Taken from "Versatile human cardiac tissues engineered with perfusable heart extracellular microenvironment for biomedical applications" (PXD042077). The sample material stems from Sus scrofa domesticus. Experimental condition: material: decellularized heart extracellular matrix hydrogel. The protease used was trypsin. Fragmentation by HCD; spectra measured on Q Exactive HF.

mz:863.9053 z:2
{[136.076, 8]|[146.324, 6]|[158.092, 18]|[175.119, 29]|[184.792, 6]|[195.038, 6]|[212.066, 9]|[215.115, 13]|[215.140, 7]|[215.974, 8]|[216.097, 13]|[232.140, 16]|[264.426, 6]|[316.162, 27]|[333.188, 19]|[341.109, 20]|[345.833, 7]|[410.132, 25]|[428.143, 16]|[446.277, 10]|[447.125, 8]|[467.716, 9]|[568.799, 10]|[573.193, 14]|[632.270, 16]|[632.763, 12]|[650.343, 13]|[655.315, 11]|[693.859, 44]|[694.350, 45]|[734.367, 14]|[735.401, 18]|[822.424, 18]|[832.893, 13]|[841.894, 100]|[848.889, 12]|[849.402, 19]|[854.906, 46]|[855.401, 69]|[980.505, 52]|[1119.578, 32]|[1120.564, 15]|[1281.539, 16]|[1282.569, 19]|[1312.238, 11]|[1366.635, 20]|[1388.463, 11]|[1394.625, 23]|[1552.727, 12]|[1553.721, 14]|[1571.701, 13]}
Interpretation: GN(-17.03)GESYRGTSSTTITGR
Reliability: 70%
Alternatives: none of these 30%
Observed mass: 1725.796 Da
Annotated peaks: 136.08: immonium Y, 158.09: y1-NH3, 175.12: y1, 195.04: b3-NH3, 212.07: b3, 215.12: y2-NH3, 215.14: int. TI, 232.14: y2, 316.16: y3-NH3, 333.19: y3, 341.11: b4, 410.13: b5-H2O, 428.14: b5, 446.28: y4, 568.80: y11++, 573.19: b6-H2O, 632.27: b13-H2O++, 632.76: b13-NH3++, 650.34: y12++, 693.86: y13++, 735.40: y7, 822.42: y8, 854.91: p-H2O++, 855.40: p-NH3++, 980.51: y10, 1119.58: y11-NH3, 1281.54: b13, 1366.64: a14, 1394.63: b14